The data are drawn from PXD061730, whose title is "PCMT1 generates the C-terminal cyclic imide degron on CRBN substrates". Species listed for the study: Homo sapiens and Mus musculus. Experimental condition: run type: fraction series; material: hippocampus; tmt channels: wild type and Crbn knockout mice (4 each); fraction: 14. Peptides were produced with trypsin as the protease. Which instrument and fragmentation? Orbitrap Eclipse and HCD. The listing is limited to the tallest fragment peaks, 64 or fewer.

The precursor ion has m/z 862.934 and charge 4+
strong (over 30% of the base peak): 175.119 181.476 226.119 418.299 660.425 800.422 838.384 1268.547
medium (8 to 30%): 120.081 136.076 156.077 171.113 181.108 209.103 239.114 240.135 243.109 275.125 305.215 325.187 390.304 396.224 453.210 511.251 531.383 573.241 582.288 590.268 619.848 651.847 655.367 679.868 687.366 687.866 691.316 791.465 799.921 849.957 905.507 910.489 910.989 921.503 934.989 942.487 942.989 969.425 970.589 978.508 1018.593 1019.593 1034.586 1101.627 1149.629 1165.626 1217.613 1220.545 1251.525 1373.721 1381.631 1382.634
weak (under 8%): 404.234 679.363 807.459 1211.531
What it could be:
- [+304.2071]-LLEM[+15.9949]NLMHAPQVADAILGNQMFTHYDR - 75%
- [+304.2071]-LLEMNLM[+15.9949]HAPQVADAILGNQMFTHYDR - 25%
These differ only in where the modification sits.
Measured neutral mass: 3447.707 Da
Peak identities, assuming the first:
175.12  y1
660.43  b3
418.30  b1
226.12  internal PQ
838.38  y6
1268.55  y10
800.42  b11^2+ isotope
942.99  b14^2+ isotope
687.87  b9^2+ isotope
531.38  b2
691.32  y5
511.25  internal PQVAD
687.37  b9^2+
590.27  y4
453.21  y3
1382.63  y11 isotope
969.43  y7
1165.63  b7
325.19  internal PQV
1381.63  y11
651.85  b8^2+
799.92  b11^2+
120.08  F immonium
209.10  internal HA
942.49  b14^2+
921.50  b5
171.11  internal VA
396.22  internal APQV
1101.63  b7-64
582.29  internal PQVADA
305.22  tag ion
1251.53  y10-17
390.30  a1
970.59  b6-64
136.08  Y immonium
1034.59  b6
239.11  internal TH
181.11  internal HA-28
573.24  y4-17
243.11  internal NQ
1373.72  b9
1211.53  y9
807.46  b4